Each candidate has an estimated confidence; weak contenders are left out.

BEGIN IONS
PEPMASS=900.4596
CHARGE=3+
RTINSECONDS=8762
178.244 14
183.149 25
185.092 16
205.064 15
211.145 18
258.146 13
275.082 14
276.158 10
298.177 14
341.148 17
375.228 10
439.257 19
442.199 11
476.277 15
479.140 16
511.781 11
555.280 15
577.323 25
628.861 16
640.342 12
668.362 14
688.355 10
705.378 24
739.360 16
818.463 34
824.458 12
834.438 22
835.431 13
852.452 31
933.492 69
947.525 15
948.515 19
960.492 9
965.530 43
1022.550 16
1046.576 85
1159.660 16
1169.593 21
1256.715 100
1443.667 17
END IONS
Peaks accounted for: y2 +EK = 276.16 | y3 +V = 375.23 | y4 +T = 476.28 | y5 +T = 577.32 | y6 +Q = 705.38 | y7 +I = 818.46 | y8 +D = 933.49 | y9 +L = 1046.58 | y10 +L = 1159.66 | y11 +P = 1256.72 | y11(2+) = 628.86 | b2 +SP = 185.09 | b3 +L = 298.18 | b7 = 739.36 | b8 +L = 852.45 | b9 +I = 965.53 | b10 +G = 1022.55 | b11 +M[Oxidation] = 1169.59 | b13 +C[Carbamidomethyl]N = 1443.67 | y2-H2O = 258.15 | y6-NH3 = 688.36 | b8-H2O = 834.44 | b8-NH3 = 835.43 | b9-H2O = 947.53 | b9-NH3 = 948.52 | a8 = 824.46 | internal-PL-CO = 183.15 | internal-GM[Oxidation] = 205.06 | internal-PL = 211.15 | internal-C[Carbamidomethyl]N = 275.08 | internal-PEN = 341.15 | internal-PLLD = 439.26 | internal-GM[Oxidation]C[Carbamidomethyl]N = 479.14 | internal-PENTL = 555.28 | internal-PENTLI = 668.36
Match: SPLPENTLIGM[Oxidation]C[Carbamidomethyl]NPLLDIQTTVEK - near certain, 99%
Modified residues: oxidation on M11 and carbamidomethylation on C12; Formula: C116H195N29O40S2; Theoretical neutral mass: 2698.3558 Da; Share of listed intensity explained: 94%; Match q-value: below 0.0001; Taxon: Caenorhabditis elegans; Order not fixed by the main ion series: S1-P2, P4-T7, C12-N13, E23-K24

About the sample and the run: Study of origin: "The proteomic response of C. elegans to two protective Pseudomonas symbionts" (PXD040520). The biological material was derived from Caenorhabditis elegans. Experimental condition: material: whole body; genotype: wild type; treatment: Escherichia coli OP50 (control); time: 12 h post L4 (young adult); medium: peptone-free medium plates. Protease used: trypsin. Instrument: Orbitrap Fusion Lumos; fragmentation: HCD.